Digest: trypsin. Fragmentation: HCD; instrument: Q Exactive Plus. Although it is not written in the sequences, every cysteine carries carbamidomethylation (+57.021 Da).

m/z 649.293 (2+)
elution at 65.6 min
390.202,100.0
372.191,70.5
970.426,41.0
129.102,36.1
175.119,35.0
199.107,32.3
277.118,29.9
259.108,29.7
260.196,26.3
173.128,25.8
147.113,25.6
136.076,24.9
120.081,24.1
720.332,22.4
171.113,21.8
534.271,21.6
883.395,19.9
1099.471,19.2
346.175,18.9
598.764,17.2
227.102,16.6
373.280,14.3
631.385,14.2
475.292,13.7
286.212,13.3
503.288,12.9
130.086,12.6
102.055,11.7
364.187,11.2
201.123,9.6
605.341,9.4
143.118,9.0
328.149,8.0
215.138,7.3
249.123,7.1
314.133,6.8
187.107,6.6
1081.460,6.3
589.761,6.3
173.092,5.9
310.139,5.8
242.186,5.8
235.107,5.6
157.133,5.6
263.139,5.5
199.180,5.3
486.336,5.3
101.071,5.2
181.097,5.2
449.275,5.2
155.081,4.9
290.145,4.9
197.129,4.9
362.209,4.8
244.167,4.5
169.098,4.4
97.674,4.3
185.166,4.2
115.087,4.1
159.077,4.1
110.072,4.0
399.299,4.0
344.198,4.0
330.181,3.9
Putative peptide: TPESYADMLDR
ID confidence: 0.99
Alternative assignments: -
Mods: none | Share of listed intensity explained: 32% | Backbone bonds with an ion: 8 of 10 | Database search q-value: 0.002 | Observed mass: 1296.571 Da | Order not shown by the fragments: A6-D7, M8-L9
Peak identities:
970.426	y8
175.119	y1
199.107	b2
136.076	immonium Y
720.332	y6
171.113	a2
534.271	y4
883.395	y7
1099.471	y9
598.764	y10^2
102.055	immonium E
328.149	b3
314.133	internal-PES
1081.460	y9-H2O
589.761	y10-H2O^2
310.139	b3-H2O
181.097	b2-H2O
290.145	y2